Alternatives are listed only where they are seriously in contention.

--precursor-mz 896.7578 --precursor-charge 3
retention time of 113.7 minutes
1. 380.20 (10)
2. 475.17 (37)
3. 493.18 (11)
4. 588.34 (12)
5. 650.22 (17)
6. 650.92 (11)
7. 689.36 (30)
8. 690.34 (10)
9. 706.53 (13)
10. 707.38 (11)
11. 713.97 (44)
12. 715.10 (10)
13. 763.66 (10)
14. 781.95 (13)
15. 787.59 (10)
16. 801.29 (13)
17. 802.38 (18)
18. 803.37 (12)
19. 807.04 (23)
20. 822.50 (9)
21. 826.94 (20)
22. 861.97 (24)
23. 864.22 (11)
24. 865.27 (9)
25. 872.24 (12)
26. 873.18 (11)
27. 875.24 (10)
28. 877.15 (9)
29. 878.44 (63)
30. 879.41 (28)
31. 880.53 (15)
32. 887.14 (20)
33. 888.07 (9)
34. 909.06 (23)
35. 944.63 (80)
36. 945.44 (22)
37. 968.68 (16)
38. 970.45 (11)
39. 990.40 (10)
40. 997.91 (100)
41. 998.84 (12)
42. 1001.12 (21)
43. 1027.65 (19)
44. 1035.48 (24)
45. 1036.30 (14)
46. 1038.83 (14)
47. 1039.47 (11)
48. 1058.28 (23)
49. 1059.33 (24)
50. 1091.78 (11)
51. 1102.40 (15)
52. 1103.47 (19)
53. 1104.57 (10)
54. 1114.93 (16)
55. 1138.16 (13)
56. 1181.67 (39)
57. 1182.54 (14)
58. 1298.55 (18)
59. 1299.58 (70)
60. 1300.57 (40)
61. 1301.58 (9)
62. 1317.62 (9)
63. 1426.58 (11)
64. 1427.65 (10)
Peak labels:
713.97 → y13²⁺
763.66 → y14²⁺
801.29 → b6
807.04 → y15²⁺ or b15-H2O²⁺
872.24 → b7
909.06 → y17²⁺
944.63 → y18²⁺
1001.12 → y19²⁺
1059.33 → b9-NH3
1138.16 → y21²⁺
1181.67 → y22²⁺
1426.58 → y13
1427.65 → y13+i
Suggested sequence: YYSC[Carbamidomethyl]NIAGFSVPAAEHSTITTWGR
Confidence: 90%
PTMs: carbamidomethylation on C4 | Formula: C120H174N32O37S | Calculated monoisotopic mass: 2687.2438 Da | Mass error: +2.9 ppm | Matched intensity: 25% | Cleavages seen: 7 of 23 | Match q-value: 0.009 | Observed mass: 2687.252 Da | Order taken from the database: C4-N5, G8-S10, P12-R24

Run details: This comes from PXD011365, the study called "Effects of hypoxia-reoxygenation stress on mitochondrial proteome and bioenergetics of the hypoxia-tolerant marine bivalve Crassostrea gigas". Organism of origin: Magallana gigas. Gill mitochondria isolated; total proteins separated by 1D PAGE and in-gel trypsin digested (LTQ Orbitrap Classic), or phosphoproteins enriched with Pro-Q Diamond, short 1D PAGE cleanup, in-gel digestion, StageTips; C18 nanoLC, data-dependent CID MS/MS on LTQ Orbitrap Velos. Enzymatic digestion was performed using trypsin. Fragmentation was carried out by CID. Low-resolution MS/MS; allow 0.5 m/z on fragment masses.